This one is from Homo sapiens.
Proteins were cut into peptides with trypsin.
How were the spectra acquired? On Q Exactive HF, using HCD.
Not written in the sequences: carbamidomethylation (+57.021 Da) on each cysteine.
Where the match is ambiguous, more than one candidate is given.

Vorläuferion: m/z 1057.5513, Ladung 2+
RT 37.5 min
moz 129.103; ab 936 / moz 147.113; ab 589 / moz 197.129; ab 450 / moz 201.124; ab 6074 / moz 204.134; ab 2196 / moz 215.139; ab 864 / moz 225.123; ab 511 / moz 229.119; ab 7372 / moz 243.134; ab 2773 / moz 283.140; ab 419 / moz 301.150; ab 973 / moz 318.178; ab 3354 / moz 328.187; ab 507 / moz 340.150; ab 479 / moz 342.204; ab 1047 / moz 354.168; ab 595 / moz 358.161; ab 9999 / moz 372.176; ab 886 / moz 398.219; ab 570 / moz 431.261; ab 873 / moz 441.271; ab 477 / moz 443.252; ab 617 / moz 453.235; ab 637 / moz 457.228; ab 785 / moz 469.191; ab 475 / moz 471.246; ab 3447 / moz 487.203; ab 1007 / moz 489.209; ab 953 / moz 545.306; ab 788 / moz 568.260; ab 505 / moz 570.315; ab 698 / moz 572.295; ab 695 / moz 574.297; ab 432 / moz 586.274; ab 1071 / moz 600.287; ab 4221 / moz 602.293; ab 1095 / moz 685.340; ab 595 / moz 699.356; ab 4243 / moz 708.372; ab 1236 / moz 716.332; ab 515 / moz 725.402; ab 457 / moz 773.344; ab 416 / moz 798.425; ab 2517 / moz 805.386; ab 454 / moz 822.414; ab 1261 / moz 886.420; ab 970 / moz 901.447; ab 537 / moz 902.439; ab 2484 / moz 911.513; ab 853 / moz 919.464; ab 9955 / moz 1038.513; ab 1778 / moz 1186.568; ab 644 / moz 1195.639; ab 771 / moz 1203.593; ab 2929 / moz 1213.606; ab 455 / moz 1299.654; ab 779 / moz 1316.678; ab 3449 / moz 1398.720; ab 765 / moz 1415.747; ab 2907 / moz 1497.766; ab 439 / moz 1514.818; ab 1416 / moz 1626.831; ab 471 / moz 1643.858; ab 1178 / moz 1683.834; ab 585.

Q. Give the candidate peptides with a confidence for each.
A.
1. DLEIEVVLFHPNYNINGK (firm)

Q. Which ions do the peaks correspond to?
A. 129.103 y1-H2O; 147.113 y1; 201.124 a2; 204.134 y2; 215.139 internal-LE-CO; 225.123 internal-LE-H2O; 229.119 b2; 243.134 internal-LE; 301.150 y3-NH3; 318.178 y3; 328.187 internal-EVV; 340.150 b3-H2O; 342.204 internal-IEV; 354.168 internal-EIE-H2O; 358.161 b3; 372.176 internal-EIE; 398.219 internal-LFH; 431.261 y4; 441.271 internal-IEVV; 443.252 a4; 453.235 b4-H2O; 471.246 b4; 489.209 internal-PNYN; 545.306 y5; 572.295 a5; 600.287 b5; 602.293 y10²⁺; 699.356 b6; 708.372 y6; 716.332 internal-PNYNIN; 798.425 b7; 805.386 y7-NH3; 822.414 y7; 902.439 y8-NH3; 911.513 b8; 919.464 y8; 1186.568 y10-NH3; 1195.639 b10; 1203.593 y10; 1299.654 y11-NH3; 1316.678 y11; 1398.720 y12-NH3; 1415.747 y12; 1514.818 y13; 1626.831 y14-NH3; 1643.858 y14; 1683.834 b14

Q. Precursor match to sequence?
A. The error is +1.7 ppm, given a calculated m/z of 1057.5495.

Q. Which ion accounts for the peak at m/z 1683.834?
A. That's b14 at m/z 1683.834, in other words the first 14 residues (DLEIEVVLFHPNYN), charge 1+.

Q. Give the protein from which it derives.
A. Complement factor B (CFB, P00751), residues 547 to 564.